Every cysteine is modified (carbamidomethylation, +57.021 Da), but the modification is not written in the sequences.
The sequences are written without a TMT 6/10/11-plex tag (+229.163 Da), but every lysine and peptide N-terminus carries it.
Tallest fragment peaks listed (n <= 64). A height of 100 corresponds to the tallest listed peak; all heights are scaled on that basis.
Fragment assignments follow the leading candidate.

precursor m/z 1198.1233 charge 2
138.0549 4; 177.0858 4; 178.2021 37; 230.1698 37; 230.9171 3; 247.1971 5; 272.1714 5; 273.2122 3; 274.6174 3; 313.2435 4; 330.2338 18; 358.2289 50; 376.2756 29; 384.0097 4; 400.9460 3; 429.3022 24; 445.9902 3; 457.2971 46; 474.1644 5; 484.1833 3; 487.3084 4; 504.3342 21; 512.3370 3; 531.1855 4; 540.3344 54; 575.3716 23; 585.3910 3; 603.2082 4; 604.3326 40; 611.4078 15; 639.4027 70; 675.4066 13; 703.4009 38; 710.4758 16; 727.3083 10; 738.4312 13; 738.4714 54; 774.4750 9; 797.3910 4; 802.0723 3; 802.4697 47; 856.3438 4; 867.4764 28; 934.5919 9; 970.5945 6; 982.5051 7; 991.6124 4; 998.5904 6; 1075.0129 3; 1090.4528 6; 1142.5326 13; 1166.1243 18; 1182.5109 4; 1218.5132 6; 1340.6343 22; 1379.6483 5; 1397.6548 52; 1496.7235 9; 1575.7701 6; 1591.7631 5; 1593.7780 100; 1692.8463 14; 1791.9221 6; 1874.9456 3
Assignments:
  1593.78 y(12)
  639.40 b(4)-CH4SO
  540.33 b(3)-CH4SO
  738.47 b(5)-CH4SO
  1397.65 y(10)
  358.23 b(1)
  802.47 b(5)
  457.30 b(2)
  604.33 b(3)
  703.40 b(4)
  230.17 cleaved tag
  376.28 y(1)
  867.48 y(5)
  429.30 a(2)
  575.37 y(3)
  1340.63 y(9)
  504.33 y(2)
  330.23 a(1)
  1166.12 prec-CH4SO++
  1692.85 y(13)
  675.41 a(4)
  738.43 y(4)
  1142.53 y(7)
  774.48 a(5)
  1496.72 y(11)
  934.59 b(7)-CH4SO
  982.51 y(6)
  1575.77 y(12)-H2O
  1791.92 y(14)
  998.59 b(7)
  970.59 a(7)
  474.16 PTCD internal
  1379.65 y(10)-H2O
  991.61 b(8)-CH4SO
  797.39 y(12)++
  603.21 PTCDE internal
  487.31 y(2)-NH3
  1874.95 y(15)-CH4SO
Peptide matches:
#1 QVM[+15.9949]VVPVGPTCDEYAQK (confidence 99%)
PTMs: oxidation on M3; Formula: C99[13C]8H173N23[15N]2O32S2; Calculated monoisotopic mass: 2394.2329 Da; Precursor mass error: -0.4 ppm; Share of listed intensity explained: 85%; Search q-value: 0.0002; Protein match: Threonine--tRNA ligase 1, cytoplasmic (Tars1, Q9D0R2); Species: Mus musculus; Observed mass: 2394.232 Da

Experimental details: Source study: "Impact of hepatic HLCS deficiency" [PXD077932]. The origin of the sample is Mus musculus. The sample: run type: fraction series; material: liver; genotype: Hlcs floxed; time: 24 h fasted; tmt mix: eGFP-injected control and iCre-injected Hlcs liver knockout; fraction: 1. Proteolytic enzyme: trypsin. Mass spectrometer Orbitrap Fusion Lumos, fragmentation HCD.